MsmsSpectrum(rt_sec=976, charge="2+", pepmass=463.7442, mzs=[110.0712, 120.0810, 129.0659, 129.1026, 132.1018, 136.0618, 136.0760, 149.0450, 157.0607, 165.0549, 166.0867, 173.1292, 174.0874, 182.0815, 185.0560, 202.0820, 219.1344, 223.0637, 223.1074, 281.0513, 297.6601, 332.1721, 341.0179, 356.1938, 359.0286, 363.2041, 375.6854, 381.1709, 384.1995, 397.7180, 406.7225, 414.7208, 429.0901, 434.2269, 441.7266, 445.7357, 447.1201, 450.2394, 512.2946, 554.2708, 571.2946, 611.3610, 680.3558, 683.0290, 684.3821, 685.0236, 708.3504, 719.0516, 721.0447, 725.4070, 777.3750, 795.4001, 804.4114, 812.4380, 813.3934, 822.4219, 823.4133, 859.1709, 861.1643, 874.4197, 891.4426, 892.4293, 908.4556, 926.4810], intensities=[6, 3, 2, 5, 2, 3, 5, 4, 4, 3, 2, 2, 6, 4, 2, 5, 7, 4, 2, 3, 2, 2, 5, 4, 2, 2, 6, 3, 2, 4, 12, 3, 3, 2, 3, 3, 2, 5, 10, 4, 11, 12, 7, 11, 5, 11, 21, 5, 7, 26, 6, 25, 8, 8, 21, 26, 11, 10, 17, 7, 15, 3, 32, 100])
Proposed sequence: NSNVRHSL
P(correct): 99%
Mods: none
Mass error: +0.9 ppm
Bond coverage: 7 of 7
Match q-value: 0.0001
Peak identities: prec at 926.4810, y6 at 725.4070, b6 at 708.3504, y7++ at 406.7225, y5 at 611.3610, b5 at 571.2946, y4 at 512.2946, y7 at 812.4380, a6 at 680.3558, y2 at 219.1344, b7-H2O at 777.3750, imm(H) at 110.0712, a2 at 174.0874, b2 at 202.0820, b5-NH3 at 554.2708, y3 at 356.1938, y7-H2O++ at 397.7180, y6++ at 363.2041, y1 at 132.1018, b2-NH3 at 185.0560

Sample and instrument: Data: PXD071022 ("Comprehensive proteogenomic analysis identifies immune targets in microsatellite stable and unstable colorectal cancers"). This sample is of Homo sapiens origin. Sample details: material: primary tumor tissue (colon); clinical group: colorectal adenocarcinoma; extract: HLA class I peptides (W6/32 immunoprecipitation). Prep note: protease digestion skipped. The instrument was Orbitrap Ascend.